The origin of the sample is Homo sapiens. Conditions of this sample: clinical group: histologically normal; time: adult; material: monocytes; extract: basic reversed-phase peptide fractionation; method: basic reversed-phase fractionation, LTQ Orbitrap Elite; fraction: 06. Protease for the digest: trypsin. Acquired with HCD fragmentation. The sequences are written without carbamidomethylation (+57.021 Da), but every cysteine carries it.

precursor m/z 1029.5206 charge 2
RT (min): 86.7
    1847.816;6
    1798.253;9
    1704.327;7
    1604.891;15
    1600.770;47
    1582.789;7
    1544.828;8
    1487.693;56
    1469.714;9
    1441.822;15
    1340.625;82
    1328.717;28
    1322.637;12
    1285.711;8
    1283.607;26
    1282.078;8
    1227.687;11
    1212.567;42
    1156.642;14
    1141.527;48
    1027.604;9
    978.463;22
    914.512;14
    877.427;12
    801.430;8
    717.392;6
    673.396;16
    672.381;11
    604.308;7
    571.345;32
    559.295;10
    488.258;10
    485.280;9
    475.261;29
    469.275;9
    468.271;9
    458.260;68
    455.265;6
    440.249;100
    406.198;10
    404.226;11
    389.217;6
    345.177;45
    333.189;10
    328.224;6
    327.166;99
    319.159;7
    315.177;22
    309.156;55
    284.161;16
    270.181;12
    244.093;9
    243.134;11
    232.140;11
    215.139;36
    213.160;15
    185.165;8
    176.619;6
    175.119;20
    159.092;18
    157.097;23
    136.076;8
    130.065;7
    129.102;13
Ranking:
#1 (carb)-ISTILFGAAYTCLEAATGR (confidence 0.99)
Molecular formula: C90H144N24O29S
Precursor mass error: +0.7 ppm
Bonds covered: 17 of 18
Assignments:
    1847.816;6 (?)
    1798.253;9 (?)
    1704.327;7 (?)
    1604.891;15 (?)
    1600.770;47 (y15)
    1582.789;7 (?)
    1544.828;8 (?)
    1487.693;56 (y14)
    1469.714;9 (?)
    1441.822;15 (?)
    1340.625;82 (y13)
    1328.717;28 (?)
    1322.637;12 (?)
    1285.711;8 (?)
    1283.607;26 (y12)
    1282.078;8 (?)
    1227.687;11 (?)
    1212.567;42 (y11)
    1156.642;14 (?)
    1141.527;48 (y10)
    1027.604;9 (?)
    978.463;22 (y9)
    914.512;14 (?)
    877.427;12 (y8)
    801.430;8 (?)
    717.392;6 (y7)
    673.396;16 (?)
    672.381;11 (?)
    604.308;7 (y6)
    571.345;32 (b5)
    559.295;10 (?)
    488.258;10 (?)
    485.280;9 (?)
    475.261;29 (y5)
    469.275;9 (?)
    468.271;9 (?)
    458.260;68 (b4)
    455.265;6 (?)
    440.249;100 (b4-H2O)
    406.198;10 (?)
    404.226;11 (y4)
    389.217;6 (int(LFGA))
    345.177;45 (b3)
    333.189;10 (y3)
    328.224;6 (int(TIL))
    327.166;99 (b3-H2O)
    319.159;7 (?)
    315.177;22 (y3-H2O)
    309.156;55 (?)
    284.161;16 (?)
    270.181;12 (?)
    244.093;9 (?)
    243.134;11 (int(LE))
    232.140;11 (y2)
    215.139;36 (int(TI))
    213.160;15 (?)
    185.165;8 (?)
    176.619;6 (?)
    175.119;20 (y1)
    159.092;18 (?)
    157.097;23 (b1)
    136.076;8 (immonium Y)
    130.065;7 (?)
    129.102;13 (a1)